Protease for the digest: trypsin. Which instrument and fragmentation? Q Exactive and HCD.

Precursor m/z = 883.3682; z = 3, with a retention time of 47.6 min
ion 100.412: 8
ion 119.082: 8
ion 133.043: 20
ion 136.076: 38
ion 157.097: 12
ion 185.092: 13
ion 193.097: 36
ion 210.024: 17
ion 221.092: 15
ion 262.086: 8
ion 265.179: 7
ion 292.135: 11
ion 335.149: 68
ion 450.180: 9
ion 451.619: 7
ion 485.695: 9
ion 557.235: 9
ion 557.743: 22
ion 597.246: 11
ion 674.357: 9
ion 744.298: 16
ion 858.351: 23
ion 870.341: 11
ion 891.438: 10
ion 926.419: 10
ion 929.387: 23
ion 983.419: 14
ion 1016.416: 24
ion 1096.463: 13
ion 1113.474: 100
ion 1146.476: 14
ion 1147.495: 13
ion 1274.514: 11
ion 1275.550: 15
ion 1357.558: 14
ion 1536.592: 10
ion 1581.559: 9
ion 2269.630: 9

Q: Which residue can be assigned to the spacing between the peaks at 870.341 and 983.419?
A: Measured gap 113.078 versus residue mass 113.084: a match to leucine or isoleucine (L/I).

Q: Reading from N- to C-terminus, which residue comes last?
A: Residue: arginine (R).

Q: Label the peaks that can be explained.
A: y9 1113.47, y2 335.15, immonium Y 136.08, a2 193.10, y8 1016.42, y7 929.39, y6 858.35, immonium C(cam) 133.04, b2 221.09, b12-H2O 1357.56, b9 983.42, b10 1146.48, int PS 185.09, y9-NH3 1096.46, int PS-CO 157.10, y4 597.25, b8 870.34, y9++ 557.24, y3 450.18, int TC(+57.02) 262.09

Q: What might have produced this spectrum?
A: GYDDQGPHIYQTC(+57.02)PSANFFDC(+57.02)R [99%]

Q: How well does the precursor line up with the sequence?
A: The calculated value is m/z 883.3692, and the resulting error is -1.1 ppm.

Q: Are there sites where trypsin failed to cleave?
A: No missed cleavages.

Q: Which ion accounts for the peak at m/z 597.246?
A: You are looking at y4 at m/z 597.246, which corresponds to the last 4 residues (FDCR), charge 1+.

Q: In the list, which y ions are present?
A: y2, y3, y4, y6, y7, y8 and y9.